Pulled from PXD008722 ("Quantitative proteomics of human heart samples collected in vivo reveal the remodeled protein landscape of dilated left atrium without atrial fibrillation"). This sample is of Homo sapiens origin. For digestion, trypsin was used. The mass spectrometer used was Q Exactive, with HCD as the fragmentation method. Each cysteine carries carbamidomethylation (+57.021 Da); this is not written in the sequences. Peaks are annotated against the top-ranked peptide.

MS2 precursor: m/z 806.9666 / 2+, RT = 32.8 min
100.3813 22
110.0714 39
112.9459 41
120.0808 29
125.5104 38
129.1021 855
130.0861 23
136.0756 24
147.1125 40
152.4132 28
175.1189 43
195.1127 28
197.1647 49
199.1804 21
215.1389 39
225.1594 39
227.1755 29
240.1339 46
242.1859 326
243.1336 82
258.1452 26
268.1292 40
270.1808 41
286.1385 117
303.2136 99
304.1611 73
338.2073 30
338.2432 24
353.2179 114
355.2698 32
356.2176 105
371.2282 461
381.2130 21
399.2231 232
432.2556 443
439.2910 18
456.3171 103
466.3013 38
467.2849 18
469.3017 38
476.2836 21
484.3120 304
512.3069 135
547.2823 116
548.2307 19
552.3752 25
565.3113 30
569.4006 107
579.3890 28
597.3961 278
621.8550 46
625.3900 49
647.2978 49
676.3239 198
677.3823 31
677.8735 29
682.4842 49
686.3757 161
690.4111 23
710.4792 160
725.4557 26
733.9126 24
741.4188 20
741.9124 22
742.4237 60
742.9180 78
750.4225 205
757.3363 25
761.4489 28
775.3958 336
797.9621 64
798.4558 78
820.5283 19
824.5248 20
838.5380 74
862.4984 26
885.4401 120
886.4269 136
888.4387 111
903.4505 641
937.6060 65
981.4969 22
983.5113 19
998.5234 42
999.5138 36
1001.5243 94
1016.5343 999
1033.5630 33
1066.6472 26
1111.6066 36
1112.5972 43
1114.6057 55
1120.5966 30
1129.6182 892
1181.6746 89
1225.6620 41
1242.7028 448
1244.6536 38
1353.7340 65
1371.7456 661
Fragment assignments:
m/z 129.1021: y1-H2O
m/z 130.0861: y1-NH3
m/z 147.1125: y1
m/z 199.1804: int. IL-CO
m/z 215.1389: int. EI-CO
m/z 225.1594: b2-NH3
m/z 227.1755: int. IL
m/z 240.1339: int. KE-H2O
m/z 242.1859: b2
m/z 243.1336: int. EI
m/z 258.1452: int. KE
m/z 303.2136: y2
m/z 338.2073: int. EIL-H2O
m/z 353.2179: b3-H2O
m/z 356.2176: int. EIL
m/z 371.2282: b3
m/z 432.2556: y3
m/z 456.3171: a4
m/z 466.3013: b4-H2O
m/z 467.2849: b4-NH3
m/z 469.3017: b8++
m/z 484.3120: b4
m/z 547.2823: y4
m/z 565.3113: y9++
m/z 569.4006: a5
m/z 579.3890: b5-H2O
m/z 597.3961: b5
m/z 621.8550: y10++
m/z 676.3239: y5
m/z 682.4842: a6
m/z 686.3757: y11++
m/z 710.4792: b6
m/z 733.9126: b12++
m/z 741.4188: y12-H2O++
m/z 741.9124: y12-NH3++
m/z 750.4225: y12++
m/z 775.3958: y6
m/z 797.9621: p-H2O++
m/z 798.4558: p-NH3++
m/z 820.5283: b7-H2O
m/z 838.5380: b7
m/z 885.4401: y7-H2O
m/z 886.4269: y7-NH3
m/z 903.4505: y7
m/z 937.6060: b8
m/z 998.5234: y8-H2O
m/z 999.5138: y8-NH3
m/z 1016.5343: y8
m/z 1066.6472: b9
m/z 1111.6066: y9-H2O
m/z 1112.5972: y9-NH3
m/z 1129.6182: y9
m/z 1181.6746: b10
m/z 1242.7028: y10
m/z 1353.7340: y11-H2O
m/z 1371.7456: y11
ID: LKEILLQVEDERK
Match confidence: 99%
Calculated mass: 1611.9196 Da
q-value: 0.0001
From protein: Myosin-11 (MYH11, P35749)
Protein positions: 1851-1863
Measured neutral mass: 1611.919 Da
Order taken from the database: none